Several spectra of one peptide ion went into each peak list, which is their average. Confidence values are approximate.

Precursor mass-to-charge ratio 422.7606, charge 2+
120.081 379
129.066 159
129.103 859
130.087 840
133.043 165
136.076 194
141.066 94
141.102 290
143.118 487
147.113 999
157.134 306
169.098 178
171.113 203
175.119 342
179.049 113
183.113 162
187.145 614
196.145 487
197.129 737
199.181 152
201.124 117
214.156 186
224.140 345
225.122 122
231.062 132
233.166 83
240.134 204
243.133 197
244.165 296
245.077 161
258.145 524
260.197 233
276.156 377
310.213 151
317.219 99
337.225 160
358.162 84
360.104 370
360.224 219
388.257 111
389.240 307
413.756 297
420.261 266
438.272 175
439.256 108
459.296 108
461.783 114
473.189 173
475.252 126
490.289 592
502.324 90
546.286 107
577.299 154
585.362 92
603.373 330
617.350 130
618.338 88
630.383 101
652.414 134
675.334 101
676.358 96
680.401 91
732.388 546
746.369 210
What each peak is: 129.10 = y1-18, 130.09 = y1-17, 147.11 = y1, 214.16 = a2, 224.14 = b2-18, 225.12 = b2-17, 258.15 = y2-18, 276.16 = y2, 337.23 = b3-18, 389.24 = y3, 413.76 = precursor-18^2+, 438.27 = b4-18, 439.26 = b4-17, 490.29 = y4, 585.36 = y5-18, 603.37 = y5, 680.40 = b6-18
Best match: QLLTLEK
Reliability: 0.99
Theoretical neutral mass: 843.5066 Da
Backbone bonds with an ion: 5 of 6
Protein match: tRNA (adenine(37)-N6)-methyltransferase (trmO, P28634)
Protein positions: 172-178

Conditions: The material is from Escherichia coli. Precursors were fragmented using HCD.